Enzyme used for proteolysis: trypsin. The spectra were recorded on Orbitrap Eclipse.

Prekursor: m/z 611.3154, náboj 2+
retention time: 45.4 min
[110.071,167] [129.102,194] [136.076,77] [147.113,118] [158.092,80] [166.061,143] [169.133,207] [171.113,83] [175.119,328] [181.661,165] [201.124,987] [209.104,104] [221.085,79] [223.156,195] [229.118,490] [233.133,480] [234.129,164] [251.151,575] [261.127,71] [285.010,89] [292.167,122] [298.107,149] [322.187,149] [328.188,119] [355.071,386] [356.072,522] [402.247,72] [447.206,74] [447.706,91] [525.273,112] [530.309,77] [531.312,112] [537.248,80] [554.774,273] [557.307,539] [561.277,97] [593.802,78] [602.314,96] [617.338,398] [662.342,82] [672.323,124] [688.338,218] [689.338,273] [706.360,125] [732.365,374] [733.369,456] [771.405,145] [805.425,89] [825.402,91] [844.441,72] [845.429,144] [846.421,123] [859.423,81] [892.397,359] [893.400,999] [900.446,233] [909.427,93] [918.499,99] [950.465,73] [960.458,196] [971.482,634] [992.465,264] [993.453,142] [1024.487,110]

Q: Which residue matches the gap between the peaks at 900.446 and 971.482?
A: Between the peaks lies a gap of 71.036, matching alanine (A), for which the residue mass is 71.037.

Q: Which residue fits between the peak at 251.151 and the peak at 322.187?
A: The separation is 71.036, consistent with alanine (A) at residue mass 71.037.

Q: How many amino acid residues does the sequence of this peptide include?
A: Residue count: 11.

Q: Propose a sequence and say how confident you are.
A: LHAEVDGPIDR [99%]

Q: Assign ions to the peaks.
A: y9 971.482; b2 251.151; y5 557.307; y1 175.119; y10^2 554.774; y8 900.446; a2 223.156; imm(H) 110.071; b3 322.187; y7 771.405; precursor-H2O^2 602.314; y1-NH3 158.092
Probable second peptide in the scan: DLVC[Carbamidomethyl]DSGAQVR, 2+, precursor 610.29. Ions: b2 229.118; b3 328.188; y3 402.247; y5 530.309; y6 617.338; y7 732.365; y8 892.397